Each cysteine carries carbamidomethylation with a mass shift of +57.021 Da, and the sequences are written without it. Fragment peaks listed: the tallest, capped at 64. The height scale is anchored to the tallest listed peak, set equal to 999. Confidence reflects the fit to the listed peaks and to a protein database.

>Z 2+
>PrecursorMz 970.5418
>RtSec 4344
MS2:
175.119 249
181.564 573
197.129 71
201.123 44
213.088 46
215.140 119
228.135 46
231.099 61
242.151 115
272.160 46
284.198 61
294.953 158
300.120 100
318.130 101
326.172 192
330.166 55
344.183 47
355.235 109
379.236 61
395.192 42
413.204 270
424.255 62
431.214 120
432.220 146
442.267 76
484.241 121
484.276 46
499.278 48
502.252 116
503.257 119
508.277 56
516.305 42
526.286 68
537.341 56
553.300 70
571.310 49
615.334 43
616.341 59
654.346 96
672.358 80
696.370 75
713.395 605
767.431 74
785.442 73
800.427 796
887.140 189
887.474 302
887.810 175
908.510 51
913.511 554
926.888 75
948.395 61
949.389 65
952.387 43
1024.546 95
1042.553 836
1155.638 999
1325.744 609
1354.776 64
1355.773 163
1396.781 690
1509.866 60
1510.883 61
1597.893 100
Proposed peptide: ITESLAK(ac)LELSPIAQER
P(correct): 0.99
Modifications: acetylation on K7 | Chemical formula: C85H146N22O29 | Precursor error: +3.3 ppm | Intensity explained: 72% | Cleavages seen: 14 of 16
What each peak is: [(175.119, "y_1"), (197.129, "b_2-H2O"), (201.123, "internal SL"), (213.088, "internal TE-H2O"), (215.140, "b_2"), (231.099, "internal TE"), (242.151, "internal AK(ac)"), (272.160, "internal SLA"), (284.198, "internal K(ac)L"), (300.120, "internal TES-H2O"), (318.130, "internal TES"), (326.172, "b_3-H2O"), (330.166, "internal ESL"), (344.183, "b_3"), (355.235, "internal LAK(ac)"), (413.204, "b_4-H2O"), (431.214, "b_4"), (432.220, "y_3"), (442.267, "internal SLAK(ac)"), (484.276, "internal AK(ac)LE"), (503.257, "y_4"), (526.286, "b_5-H2O"), (615.334, "b_6"), (616.341, "y_5"), (696.370, "y_6-NH3"), (713.395, "y_6"), (767.431, "b_7-H2O"), (785.442, "b_7"), (800.427, "y_7"), (913.511, "y_8"), (1024.546, "y_9-H2O"), (1042.553, "y_9"), (1155.638, "y_10"), (1325.744, "y_11"), (1396.781, "y_12"), (1509.866, "y_13")]

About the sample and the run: The biological source of the sample is Saccharomyces cerevisiae. Conditions of this sample: material: cells; medium: medium lacking leucine and uracil. The protein sample was treated with trypsin for digestion. Instrument used: Orbitrap Eclipse. Fragmentation used: HCD.